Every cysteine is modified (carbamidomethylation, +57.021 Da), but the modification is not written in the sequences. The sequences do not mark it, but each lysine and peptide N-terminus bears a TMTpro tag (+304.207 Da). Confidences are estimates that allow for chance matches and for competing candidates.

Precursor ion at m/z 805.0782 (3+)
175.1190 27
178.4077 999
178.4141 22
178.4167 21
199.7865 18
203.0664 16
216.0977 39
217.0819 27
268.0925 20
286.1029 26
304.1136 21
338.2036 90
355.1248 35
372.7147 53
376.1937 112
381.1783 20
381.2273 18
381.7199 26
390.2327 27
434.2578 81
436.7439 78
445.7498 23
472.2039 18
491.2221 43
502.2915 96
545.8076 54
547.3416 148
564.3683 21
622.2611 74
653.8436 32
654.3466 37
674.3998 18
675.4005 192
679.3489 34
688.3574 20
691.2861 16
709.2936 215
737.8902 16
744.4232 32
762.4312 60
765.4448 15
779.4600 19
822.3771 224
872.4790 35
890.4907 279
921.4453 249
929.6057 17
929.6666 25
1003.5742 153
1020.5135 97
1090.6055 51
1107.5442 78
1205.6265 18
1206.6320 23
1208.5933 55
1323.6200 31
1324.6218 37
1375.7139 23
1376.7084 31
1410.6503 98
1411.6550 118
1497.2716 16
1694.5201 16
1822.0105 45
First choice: ELQSQISDTSVVLSMDNSR, probability 99%
Chemical formula: C93[13C]7H170N26[15N]2O38S
Intensity explained: 58%
Backbone bonds with an ion: 17 of 18
Neutral mass: 2412.213 Da
Stretches of unproven order: N17-S18
Peak labels:
- y1, 175.1190
- int SD, 203.0664
- int QS, 216.0977
- int DT, 217.0819
- int SDT-H2O, 286.1029
- int SDT, 304.1136
- y3, 376.1937
- b1, 434.2578
- y4, 491.2221
- b2, 547.3416
- y5, 622.2611
- b3, 675.4005
- y6-H2O, 691.2861
- y6, 709.2936
- b4-H2O, 744.4232
- b4, 762.4312
- y7, 822.3771
- b5-H2O, 872.4790
- b5, 890.4907
- y8, 921.4453
- b6, 1003.5742
- y9, 1020.5135
- b7, 1090.6055
- y10, 1107.5442
- b8, 1205.6265
- b8 M+1, 1206.6320
- y11, 1208.5933
- y12, 1323.6200
- y12 M+1, 1324.6218
- b10-H2O, 1375.7139
- b10-H2O M+1, 1376.7084
- y13, 1410.6503
- y13 M+1, 1411.6550

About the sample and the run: The sample originates from Homo sapiens. The sample: strain: HCT116; material: cell lysate; extract: soluble fraction after 48-58 °C heat gradient; multiplexed treatments: water control, O-acetyl-ADP-ribose, ADP-ribose, nicotinamide, NAD, AMP (1 mM each). The digest was prepared with trypsin. Note that the data were acquired on Orbitrap Fusion Lumos with HCD fragmentation.